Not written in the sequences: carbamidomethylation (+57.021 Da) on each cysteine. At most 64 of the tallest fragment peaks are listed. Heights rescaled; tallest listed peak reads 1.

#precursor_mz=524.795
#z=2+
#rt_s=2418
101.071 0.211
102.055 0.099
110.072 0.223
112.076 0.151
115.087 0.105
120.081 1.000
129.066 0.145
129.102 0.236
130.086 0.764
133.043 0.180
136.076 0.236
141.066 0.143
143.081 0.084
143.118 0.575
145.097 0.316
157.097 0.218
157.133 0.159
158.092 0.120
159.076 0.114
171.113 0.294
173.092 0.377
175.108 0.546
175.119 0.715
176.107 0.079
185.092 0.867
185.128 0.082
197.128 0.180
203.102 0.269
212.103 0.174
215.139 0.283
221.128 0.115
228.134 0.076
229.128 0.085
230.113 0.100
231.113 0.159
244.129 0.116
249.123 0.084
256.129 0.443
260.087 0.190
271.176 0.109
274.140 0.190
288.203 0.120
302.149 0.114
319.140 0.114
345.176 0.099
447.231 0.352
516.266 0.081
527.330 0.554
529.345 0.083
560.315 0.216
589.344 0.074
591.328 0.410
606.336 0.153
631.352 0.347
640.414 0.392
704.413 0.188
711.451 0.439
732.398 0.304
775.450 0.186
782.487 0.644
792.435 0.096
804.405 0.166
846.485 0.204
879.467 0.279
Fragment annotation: y1-17 = 158.09, a2 = 175.11, y1 = 175.12, b2-18 = 185.09, b2 = 203.10, internal TAA = 244.13, b3-18 = 256.13, y2-17 = 271.18, b3 = 274.14, y2 = 288.20, b4 = 345.18, y5-64 = 527.33, y5 = 591.33, y6-64 = 640.41, y6 = 704.41, y7-64 = 711.45, y7 = 775.45, y8-64 = 782.49, y8 = 846.49
Candidate peptides: {"TTAALGM(ox)VLR": "confident"}
Mods: oxidation on M7 | Chemical formula: C44H81N13O14S | Intensity explained: 41% | Organism: Synechococcus elongatus | Measured neutral mass: 1047.575 Da

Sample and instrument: The sample originates from Synechococcus elongatus PCC 7942 = FACHB-805. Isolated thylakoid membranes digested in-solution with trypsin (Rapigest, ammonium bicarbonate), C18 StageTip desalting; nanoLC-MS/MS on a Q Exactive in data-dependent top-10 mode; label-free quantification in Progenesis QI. Sample details: strain: PCC 7942; material: isolated thylakoid membranes; genotype: wild type; medium: BG11; treatment: growth light (40 µmol photons m-2 s-1); time: 14 days. Protease used: trypsin. The data come from Q Exactive.